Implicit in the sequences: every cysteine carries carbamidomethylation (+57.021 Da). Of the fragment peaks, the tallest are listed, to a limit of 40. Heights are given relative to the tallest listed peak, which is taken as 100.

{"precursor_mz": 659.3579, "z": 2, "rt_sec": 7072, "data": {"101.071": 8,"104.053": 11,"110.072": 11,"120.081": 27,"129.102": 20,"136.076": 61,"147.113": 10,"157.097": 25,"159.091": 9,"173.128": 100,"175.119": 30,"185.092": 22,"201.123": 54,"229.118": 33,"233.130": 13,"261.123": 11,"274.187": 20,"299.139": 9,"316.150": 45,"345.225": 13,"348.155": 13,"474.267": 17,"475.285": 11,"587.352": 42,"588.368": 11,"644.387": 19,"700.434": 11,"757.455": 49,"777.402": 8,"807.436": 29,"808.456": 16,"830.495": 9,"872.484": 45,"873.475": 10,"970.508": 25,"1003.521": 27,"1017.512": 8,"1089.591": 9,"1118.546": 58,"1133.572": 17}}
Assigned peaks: 101.071 = Imm-Q; 104.053 = Imm-M; 129.102 = y1-H2O; 147.113 = y1; 201.123 = a2; 229.118 = b2; 475.285 = y4; 588.368 = y5; 830.495 = y7; 1089.591 = y9
Peptide call: VEMQEILSQLK
ID confidence: 0.99
Elemental formula: C57H100N14O19S; Calculated monoisotopic mass: 1316.7010 Da; Matched intensity: 18%; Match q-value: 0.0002; Protein match: Calcium homeostasis modulator protein 6 (Calhm6, Q8C9E8); Species: Mus musculus; Observed mass: 1316.701 Da
Likely co-fragmented peptide: SLDMDGIIAEVR, charge 2, m/z 659.84; its peaks: 175.119 = y1; 274.187 = y2; 316.150 = b3; 474.267 = y4; 587.352 = y5; 700.434 = y6; 757.455 = y7; 872.484 = y8; 1003.521 = y9; 1118.546 = y10

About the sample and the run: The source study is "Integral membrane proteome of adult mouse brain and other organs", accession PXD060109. Source organism: Mus musculus. Membrane preparations extracted with 100 mM Na2CO3 pH 11, pellets solubilized in ComplexioLyte91, short SDS-PAGE, in-gel tryptic digestion; nanoLC C18 reversed-phase, LTQ Orbitrap XL (also Q Exactive HF-X), label-free quantification. Sample details: genotype: wild type; material: spleen; extract: integral membrane fraction (carbonate-extracted); time: adult. The peptides result from digestion with trypsin.